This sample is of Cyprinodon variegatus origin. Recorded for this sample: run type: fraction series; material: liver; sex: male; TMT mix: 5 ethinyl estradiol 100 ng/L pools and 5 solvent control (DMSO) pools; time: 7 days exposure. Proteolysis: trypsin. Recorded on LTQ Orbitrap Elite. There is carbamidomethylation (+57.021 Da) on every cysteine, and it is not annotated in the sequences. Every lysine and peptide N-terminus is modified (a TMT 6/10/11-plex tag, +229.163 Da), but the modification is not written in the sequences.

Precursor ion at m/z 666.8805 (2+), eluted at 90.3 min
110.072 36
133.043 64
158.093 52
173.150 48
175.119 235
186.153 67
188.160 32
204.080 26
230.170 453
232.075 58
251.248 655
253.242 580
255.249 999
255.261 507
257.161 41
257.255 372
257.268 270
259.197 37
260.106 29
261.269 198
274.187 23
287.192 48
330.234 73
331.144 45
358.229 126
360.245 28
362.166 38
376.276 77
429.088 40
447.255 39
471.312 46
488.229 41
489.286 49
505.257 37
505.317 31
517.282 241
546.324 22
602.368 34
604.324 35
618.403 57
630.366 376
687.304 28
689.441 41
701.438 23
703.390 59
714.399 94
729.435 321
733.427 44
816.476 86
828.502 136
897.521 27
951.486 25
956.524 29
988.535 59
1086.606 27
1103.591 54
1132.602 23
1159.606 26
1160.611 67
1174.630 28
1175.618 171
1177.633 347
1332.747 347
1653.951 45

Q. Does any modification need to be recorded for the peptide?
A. Modifications to report: none.

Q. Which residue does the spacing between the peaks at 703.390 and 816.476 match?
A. A gap of 113.086 fits leucine or isoleucine (L/I), residue mass 113.084.

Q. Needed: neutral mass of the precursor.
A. Subtract 1.00728 from the m/z and multiply the result by 2: 1331.746 Da.

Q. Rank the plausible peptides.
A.
1) GTEIVVCAVR: 0.99

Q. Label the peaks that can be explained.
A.
| m/z | ion |
|---|---|
| 133.043 | imm C(cam) |
| 158.093 | y1-NH3 |
| 175.119 | y1 |
| 230.170 | tag ion |
| 257.161 | y2-NH3 |
| 259.197 | a1 |
| 274.187 | y2 |
| 287.192 | b1 |
| 331.144 | int. VCA |
| 360.245 | a2 |
| 488.229 | y4-NH3 |
| 489.286 | a3 |
| 505.257 | y4 |
| 517.282 | b3 |
| 602.368 | a4 |
| 604.324 | y5 |
| 630.366 | b4 |
| 701.438 | a5 |
| 703.390 | y6 |
| 729.435 | b5 |
| 816.476 | y7 |
| 828.502 | b6 |
| 988.535 | b7 |
| 1332.747 | p |

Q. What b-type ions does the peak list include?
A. b1, b3, b4, b5, b6 and b7.

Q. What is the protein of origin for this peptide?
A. Mitochondrial enolase superfamily member 1 (A0A3Q2DPB8), residues 58 to 67 (shared; other genes: 1).